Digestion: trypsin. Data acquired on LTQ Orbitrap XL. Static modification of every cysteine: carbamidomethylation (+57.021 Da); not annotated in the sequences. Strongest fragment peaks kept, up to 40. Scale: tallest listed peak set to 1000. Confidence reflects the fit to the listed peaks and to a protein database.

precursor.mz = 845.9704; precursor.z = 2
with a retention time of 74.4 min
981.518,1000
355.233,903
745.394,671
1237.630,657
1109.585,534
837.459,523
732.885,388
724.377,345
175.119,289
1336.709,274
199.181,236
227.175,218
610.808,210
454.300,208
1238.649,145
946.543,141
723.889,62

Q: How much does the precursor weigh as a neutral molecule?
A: 1689.926 Da, from (m/z − 1.00728) × 2.

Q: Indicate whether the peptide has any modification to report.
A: No reportable modification.

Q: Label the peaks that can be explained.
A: 175.119 y(1) +R; 745.394 y(6); 981.518 y(8) +HV; 1109.585 y(9) +Q; 1237.630 y(10) +Q; 1336.709 y(11) +V; 732.885 y(12)^2+ +Q; 227.175 b(2) +II; 355.233 b(3) +Q; 454.300 b(4) +V; 946.543 b(8); 610.808 y(10)-17^2+; 724.377 y(12)-17^2+; 199.181 a(2); 837.459 p-17^2+

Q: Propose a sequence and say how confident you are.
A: IIQVQQHVTNNQIR (firm, 99%)

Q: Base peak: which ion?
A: For m/z 981.518, the assignment is y(8): the last 8 residues (HVTNNQIR), charge 1+.